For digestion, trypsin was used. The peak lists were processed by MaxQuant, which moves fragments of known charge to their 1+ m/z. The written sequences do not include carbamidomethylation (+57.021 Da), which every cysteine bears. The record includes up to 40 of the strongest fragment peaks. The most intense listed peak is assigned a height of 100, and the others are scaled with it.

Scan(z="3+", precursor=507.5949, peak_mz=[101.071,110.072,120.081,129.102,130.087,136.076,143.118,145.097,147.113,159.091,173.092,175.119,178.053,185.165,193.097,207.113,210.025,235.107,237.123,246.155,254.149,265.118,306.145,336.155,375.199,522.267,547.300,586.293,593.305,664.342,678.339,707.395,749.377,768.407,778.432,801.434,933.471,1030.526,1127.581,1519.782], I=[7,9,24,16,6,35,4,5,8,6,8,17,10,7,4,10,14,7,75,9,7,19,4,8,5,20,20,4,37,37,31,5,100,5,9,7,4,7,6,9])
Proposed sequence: ATVATAENVAAFEAR
Confidence: secure, 99%
Mods: none; Chemical formula: C65H105N19O23; Intensity explained: 27%; Residues whose order the peaks leave open: A1-T2, V3-V9
Fragment assignments: {"175.119": "y1", "246.155": "y2", "375.199": "y3", "522.267": "y4", "593.305": "y5", "664.342": "y6", "173.092": "b2", "254.149": "b3-H2O", "145.097": "a2", "120.081": "Imm-F"}